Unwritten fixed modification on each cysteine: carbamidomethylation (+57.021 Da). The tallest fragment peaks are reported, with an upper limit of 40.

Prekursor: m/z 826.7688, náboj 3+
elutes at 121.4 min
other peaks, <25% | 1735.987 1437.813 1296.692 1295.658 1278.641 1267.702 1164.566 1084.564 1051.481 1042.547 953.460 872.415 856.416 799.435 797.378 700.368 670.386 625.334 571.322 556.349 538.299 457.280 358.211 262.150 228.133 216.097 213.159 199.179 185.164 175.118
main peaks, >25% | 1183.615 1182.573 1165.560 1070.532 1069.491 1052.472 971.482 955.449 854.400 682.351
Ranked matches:
1. VPLFVNEGDVLIINTGDGSYISR [firm, 99%]
Modifications: none; Precursor error: +1.8 ppm; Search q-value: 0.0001; Source protein: Elongation factor P (efp, P64038); Residues: 162-184; Organism: Staphylococcus aureus; Peptide ends: one end was not made by the enzyme; Order not shown by the fragments: V1-F4, G8-D9, V10-L11, Y20-I21
Matched peaks: 175.12 [y1], 185.16 [int VL-28], 213.16 [int VL], 216.10 [int NT], 228.13 [int IN], 262.15 [y2], 358.21 [y3-17], 457.28 [b4], 538.30 [y4], 556.35 [b5], 571.32 [int PLFVN], 625.33 [y5], 670.39 [b6], 682.35 [y6], 700.37 [int PLFVNE], 797.38 [y7], 799.44 [b7], 854.40 [y8], 955.45 [y9], 971.48 [b9], 1051.48 [y10-18], 1052.47 [y10-17], 1069.49 [y10], 1164.57 [y11-18], 1182.57 [y11], 1278.64 [y12-17], 1295.66 [y12]

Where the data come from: The sample is from Staphylococcus aureus. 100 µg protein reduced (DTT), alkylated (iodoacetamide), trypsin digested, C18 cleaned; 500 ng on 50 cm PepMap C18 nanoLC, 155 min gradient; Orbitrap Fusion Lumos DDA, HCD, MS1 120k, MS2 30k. The protein sample was treated with trypsin for digestion. The data come from Orbitrap Fusion Lumos.